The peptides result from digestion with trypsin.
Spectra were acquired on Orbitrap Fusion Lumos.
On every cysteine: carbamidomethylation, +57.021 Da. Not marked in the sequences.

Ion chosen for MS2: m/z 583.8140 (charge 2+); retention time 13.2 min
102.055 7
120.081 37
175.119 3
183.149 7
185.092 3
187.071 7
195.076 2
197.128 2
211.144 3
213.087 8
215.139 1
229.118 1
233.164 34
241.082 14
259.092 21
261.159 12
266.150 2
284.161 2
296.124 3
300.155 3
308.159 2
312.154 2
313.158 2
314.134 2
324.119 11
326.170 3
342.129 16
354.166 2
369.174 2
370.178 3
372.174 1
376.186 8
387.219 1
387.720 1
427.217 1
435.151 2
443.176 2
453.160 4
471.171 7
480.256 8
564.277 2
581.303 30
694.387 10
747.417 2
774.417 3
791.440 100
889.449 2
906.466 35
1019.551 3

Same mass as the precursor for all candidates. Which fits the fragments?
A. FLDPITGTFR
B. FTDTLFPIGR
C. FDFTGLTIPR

A.

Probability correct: 99%
Peaks accounted for: 120.081 (imm F), 175.119 (y1), 183.149 (internal PI-CO), 185.092 (internal DP-CO), 197.128 (internal IT-H2O), 211.144 (internal PI), 213.087 (internal DP), 215.139 (internal IT), 229.118 (internal LD), 233.164 (a2), 261.159 (b2), 326.170 (internal LDP), 376.186 (b3), 387.219 (y7-H2O++), 427.217 (internal DPIT), 480.256 (y4), 564.277 (y5-NH3), 581.303 (y5), 694.387 (y6), 774.417 (y7-NH3), 791.440 (y7), 889.449 (y8-NH3), 906.466 (y8), 1019.551 (y9)